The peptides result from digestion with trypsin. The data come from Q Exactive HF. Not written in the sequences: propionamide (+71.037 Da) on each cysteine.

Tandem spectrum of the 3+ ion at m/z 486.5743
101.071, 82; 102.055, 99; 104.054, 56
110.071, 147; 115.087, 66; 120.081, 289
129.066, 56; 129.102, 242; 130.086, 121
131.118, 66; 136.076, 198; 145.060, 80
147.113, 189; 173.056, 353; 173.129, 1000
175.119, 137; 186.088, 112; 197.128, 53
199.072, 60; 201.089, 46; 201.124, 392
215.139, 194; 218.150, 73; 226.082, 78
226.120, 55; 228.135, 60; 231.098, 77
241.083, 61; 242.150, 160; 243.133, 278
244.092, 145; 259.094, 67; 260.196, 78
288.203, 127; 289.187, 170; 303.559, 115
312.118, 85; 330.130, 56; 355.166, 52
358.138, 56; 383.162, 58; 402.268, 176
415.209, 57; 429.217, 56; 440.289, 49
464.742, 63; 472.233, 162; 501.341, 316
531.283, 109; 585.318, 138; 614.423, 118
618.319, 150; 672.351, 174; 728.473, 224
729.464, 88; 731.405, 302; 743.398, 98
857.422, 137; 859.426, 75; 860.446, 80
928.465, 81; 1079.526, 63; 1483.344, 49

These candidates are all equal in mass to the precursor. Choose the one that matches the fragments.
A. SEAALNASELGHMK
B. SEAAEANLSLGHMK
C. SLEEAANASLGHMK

Answer: C

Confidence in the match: 0.99
Peak labels: 147.113 y1; 415.209 y3; 472.233 y4; 585.318 y5; 672.351 y6; 743.398 y7; 857.422 y8; 429.217 y8²⁺; 928.465 y9; 464.742 y9²⁺; 201.124 b2; 129.102 y1-H2O; 130.086 y1-NH3; 173.129 a2; 312.118 int. EEA-H2O; 330.130 int. EEA; 102.055 immonium E; 104.054 immonium M; 110.071 immonium H